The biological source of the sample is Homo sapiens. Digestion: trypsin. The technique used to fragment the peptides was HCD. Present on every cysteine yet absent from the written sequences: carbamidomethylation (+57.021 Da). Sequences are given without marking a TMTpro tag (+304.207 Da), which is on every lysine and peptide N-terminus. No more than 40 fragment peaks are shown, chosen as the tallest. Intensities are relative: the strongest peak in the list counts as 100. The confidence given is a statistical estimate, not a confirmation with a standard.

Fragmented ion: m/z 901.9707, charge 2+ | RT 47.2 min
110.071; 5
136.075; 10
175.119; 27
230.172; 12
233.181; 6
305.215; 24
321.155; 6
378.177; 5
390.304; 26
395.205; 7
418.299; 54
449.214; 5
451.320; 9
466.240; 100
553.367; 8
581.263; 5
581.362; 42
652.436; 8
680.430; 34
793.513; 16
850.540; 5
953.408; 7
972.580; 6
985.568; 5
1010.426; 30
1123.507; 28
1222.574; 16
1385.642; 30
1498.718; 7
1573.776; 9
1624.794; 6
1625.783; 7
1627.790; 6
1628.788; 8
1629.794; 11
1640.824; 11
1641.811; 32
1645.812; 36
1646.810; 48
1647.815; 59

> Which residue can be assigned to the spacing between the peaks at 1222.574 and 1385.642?
It works out to 163.068, which fits tyrosine (Y) (residue mass 163.063).

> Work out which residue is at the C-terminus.
That is arginine (R).

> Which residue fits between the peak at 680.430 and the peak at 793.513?
The two peaks differ by 113.083; this matches leucine or isoleucine (L/I), residue mass 113.084.

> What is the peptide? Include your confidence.
LYVIGGSNNDAGYR 99%

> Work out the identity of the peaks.
y1 175.119, y3 395.205, y4 466.240, y5 581.263, y9 953.408, y10 1010.426, y11 1123.507, y12 1222.574, y13 1385.642, b1 418.299, b2 581.362, b3 680.430, b4 793.513, b5 850.540, y2-17 321.155, y3-17 378.177, y4-17 449.214, a1 390.304, a2 553.367, a3 652.436, imm(Y) 136.075, tag ion 305.215

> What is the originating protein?
Kelch-like protein 22 (KLHL22, Q53GT1), residues 495 to 508.